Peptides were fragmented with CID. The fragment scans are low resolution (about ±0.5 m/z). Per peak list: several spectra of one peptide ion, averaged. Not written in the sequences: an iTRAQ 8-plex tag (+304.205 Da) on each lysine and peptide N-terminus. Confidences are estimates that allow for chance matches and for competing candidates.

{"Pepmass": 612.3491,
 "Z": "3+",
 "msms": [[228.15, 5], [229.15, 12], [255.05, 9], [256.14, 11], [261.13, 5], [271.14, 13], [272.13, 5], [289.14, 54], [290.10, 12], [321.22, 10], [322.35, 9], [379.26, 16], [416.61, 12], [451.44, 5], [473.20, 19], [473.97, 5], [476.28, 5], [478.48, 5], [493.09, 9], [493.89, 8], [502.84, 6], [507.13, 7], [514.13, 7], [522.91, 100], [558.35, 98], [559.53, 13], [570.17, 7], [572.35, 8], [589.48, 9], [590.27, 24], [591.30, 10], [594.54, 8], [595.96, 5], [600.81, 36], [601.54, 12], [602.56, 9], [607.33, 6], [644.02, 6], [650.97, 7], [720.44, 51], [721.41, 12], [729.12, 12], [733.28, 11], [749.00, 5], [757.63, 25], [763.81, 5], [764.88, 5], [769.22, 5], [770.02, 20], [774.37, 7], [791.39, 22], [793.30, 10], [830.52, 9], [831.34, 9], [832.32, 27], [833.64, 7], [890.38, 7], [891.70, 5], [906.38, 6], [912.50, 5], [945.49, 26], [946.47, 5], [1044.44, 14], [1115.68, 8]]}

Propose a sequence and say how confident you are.
IEDAVLVALNNGFR - 0.99

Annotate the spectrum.
522.91 (b7^2), 558.35 (b8^2), 720.44 (y6), 832.32 (b5), 945.49 (b6), 757.63 (b12^2), 590.27 (y5-NH3), 791.39 (y7), 379.26 (y3), 1044.44 (b7), 721.41 (y6 13C), 729.12 (b11^2), 733.28 (b4), 591.30 (y5-NH3 13C), 831.34 (b13^2), 493.09 (y4), 1115.68 (b8), 774.37 (y7-NH3), 890.38 (y8), 607.33 (y5), 946.47 (b6 13C)

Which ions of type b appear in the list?
b4, b5, b6, b7, b8, b11, b12 and b13.

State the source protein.
3-isopropylmalate dehydrogenase 2, chloroplastic (IMDH2, P93832), residues 359 to 372.

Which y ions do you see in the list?
y3, y4, y5, y6, y7 and y8.